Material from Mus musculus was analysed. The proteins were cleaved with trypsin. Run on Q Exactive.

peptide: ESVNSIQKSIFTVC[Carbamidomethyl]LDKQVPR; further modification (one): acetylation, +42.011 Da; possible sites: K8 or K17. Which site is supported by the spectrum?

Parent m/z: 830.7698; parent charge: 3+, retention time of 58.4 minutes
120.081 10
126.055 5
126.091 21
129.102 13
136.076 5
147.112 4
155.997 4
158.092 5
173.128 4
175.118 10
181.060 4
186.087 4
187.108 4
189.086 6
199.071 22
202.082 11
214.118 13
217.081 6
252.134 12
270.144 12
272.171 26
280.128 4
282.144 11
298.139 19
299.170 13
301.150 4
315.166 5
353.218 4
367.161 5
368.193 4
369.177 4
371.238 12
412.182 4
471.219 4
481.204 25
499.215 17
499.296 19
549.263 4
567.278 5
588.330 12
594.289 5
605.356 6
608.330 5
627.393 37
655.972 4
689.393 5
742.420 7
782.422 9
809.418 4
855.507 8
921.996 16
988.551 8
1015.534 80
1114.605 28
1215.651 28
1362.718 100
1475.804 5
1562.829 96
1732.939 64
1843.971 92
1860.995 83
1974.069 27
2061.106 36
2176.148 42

K8 fits y(8) at 1015.534, y(11) at 1362.718 and y(13) at 1562.829; the alternative, K17, fails to. The modification lies on K8, hence ESVNSIQK[Acetyl]SIFTVC[Carbamidomethyl]LDKQVPR.

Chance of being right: 99%
Matched peaks:
175.118 y(1) +R
272.171 y(2) +P
371.238 y(3) +V
499.296 y(4) +Q
627.393 y(5) +K
742.420 y(6) +D
855.507 y(7) +L
1015.534 y(8) +C[Carbamidomethyl]
1114.605 y(9) +V
1215.651 y(10) +T
608.330 y(10)^2
1362.718 y(11) +F
1475.804 y(12) +I
1562.829 y(13) +S
1732.939 y(14) +K[Acetyl]
1860.995 y(15) +Q
1974.069 y(16) +I
2061.106 y(17) +S
217.081 b(2) +ES
158.092 y(1)-NH3
1843.971 y(15)-NH3
921.996 y(15)-H2O^2
199.071 b(2)-H2O
298.139 b(3)-H2O
412.182 b(4)-H2O
499.215 b(5)-H2O
189.086 a(2)
187.108 int. SV
202.082 int. NS
214.118 int. VN
299.170 int. QK[Acetyl]
301.150 int. SVN
315.166 int. NSI
120.081 immonium F
126.091 immonium K(ac)-NH3